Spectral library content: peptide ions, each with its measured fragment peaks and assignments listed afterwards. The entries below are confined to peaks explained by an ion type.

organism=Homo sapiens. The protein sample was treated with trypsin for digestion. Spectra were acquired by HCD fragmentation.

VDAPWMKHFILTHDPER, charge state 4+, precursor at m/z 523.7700
401.215=100 "y(3)"
215.103=35 "b(2)"
175.119=26 "y(1)"
169.097=25 "internal AP"
284.140=19 "internal PW"
110.072=17 "imm(H)"
867.432=17 "y(7)"
187.108=15 "a(2)"
754.347=15 "y(6)"
653.300=13 "y(5)"
256.145=12 "internal PW-28"
516.241=10 "y(4)"
285.137=10 "internal HF"
120.081=9 "imm(F)"
253.093=8 "internal HD"
141.103=7 "internal AP-28"
980.518=7 "y(8)"
327.154=7 "y(5)^2"
159.092=7 "imm(W)"
354.141=5 "internal THD"
632.825=5 "y(10)^2"
602.976=5 "y(14)^3"
1127.580=4 "y(9)"
257.141=4 "internal HF-28"
383.203=4 "y(3)-18"
260.143=3 "internal MK"
Probability correct: 0.90

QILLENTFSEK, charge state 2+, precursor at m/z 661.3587
214.155=100 "a(2)"
129.102=45 "y(1)-18"
147.113=44 "y(1)"
363.187=43 "y(3)"
120.081=43 "imm(F)"
224.139=40 "b(2)-18"
854.387=40 "y(7)"
1080.553=34 "y(9)"
725.345=33 "y(6)"
967.467=29 "y(8)"
102.055=29 "imm(E)"
130.086=26 "y(1)-17"
242.150=26 "b(2)"
611.298=22 "y(5)"
338.207=20 "b(3)-17"
101.071=20 "a(1)"
337.223=20 "b(3)-18"
510.255=18 "y(4)"
258.145=17 "y(2)-18"
Probability correct: 0.90